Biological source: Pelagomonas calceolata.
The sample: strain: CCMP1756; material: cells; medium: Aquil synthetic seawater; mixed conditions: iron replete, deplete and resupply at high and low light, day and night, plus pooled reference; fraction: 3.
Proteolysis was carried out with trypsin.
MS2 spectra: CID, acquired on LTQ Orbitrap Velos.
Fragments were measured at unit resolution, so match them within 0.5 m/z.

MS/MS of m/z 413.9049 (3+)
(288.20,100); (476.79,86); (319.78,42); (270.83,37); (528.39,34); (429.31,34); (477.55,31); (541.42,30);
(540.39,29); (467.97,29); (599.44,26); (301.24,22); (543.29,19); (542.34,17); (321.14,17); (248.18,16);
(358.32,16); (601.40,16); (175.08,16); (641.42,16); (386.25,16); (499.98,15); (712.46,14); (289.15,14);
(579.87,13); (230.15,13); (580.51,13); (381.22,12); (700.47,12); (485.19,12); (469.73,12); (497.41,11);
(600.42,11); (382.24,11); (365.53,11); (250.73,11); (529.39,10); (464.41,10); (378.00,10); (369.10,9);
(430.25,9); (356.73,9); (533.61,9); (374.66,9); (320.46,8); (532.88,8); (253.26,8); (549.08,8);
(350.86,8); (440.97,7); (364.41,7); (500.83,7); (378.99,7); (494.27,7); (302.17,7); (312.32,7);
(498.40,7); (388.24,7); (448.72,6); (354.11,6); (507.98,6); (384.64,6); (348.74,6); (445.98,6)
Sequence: (+229.16)-QAVATHDLR [very high, 99%]
Molecular formula: C50[13C]4H91N16[15N]O16; Error: -0.4 ppm; Explained intensity: 48%; Neutral mass: 1238.693 Da
Peak identities:
y2 +LR 288.20
y4 +HD 540.39
y4++ 270.83
y5 +T 641.42
y5++ 321.14
y6 +A 712.46
y6++ 356.73
b1 +(+229.16)-Q 358.32
b2 +A 429.31
b3 +V 528.39
b4 +A 599.44
b5 +T 700.47
b5++ 350.86
b7++ +HD 476.79
b8++ +L 533.61
y3-NH3 386.25
y5-H2O++ 312.32
b2 isotope 430.25
b3 isotope 529.39
b4 isotope 600.42